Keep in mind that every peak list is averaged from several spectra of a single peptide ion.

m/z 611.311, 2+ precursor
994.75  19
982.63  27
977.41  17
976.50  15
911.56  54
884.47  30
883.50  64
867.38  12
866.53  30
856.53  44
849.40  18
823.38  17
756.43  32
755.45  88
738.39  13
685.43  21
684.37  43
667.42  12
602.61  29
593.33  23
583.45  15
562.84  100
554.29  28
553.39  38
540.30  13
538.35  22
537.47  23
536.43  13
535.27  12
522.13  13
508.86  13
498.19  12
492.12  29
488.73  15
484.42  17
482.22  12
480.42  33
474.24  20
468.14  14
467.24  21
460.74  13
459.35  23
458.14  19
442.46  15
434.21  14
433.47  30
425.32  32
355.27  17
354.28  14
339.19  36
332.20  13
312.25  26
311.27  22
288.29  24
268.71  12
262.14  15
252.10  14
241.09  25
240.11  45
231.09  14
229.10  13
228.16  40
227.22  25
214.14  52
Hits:
#1 E[-18.0106]QVQAMQHLR	99%
Modifications: cyclisation to pyroglutamate on E1; Chemical formula: C51H84N18O15S; Calculated monoisotopic mass: 1220.6084 Da; Protein: Nicotinate phosphoribosyltransferase (pncB, P18133); Residues: 56-65; Residues the ladder does not order: E1-Q2, L9-R10
Matched peaks: 240.11 -> b2, 288.29 -> y2, 311.27 -> a3, 339.19 -> b3, 425.32 -> y3, 442.46 -> y7 2+, 467.24 -> b4, 553.39 -> y4, 602.61 -> precursor-H2O 2+, 667.42 -> y5-NH3, 684.37 -> y5, 685.43 -> y5 M+1, 738.39 -> y6-NH3, 755.45 -> y6, 756.43 -> y6 M+1, 883.50 -> y7, 884.47 -> y7 M+1, 982.63 -> y8

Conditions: The material is from Escherichia coli. Fragmentation used: HCD. Fragment m/z values are accurate only to about 0.5.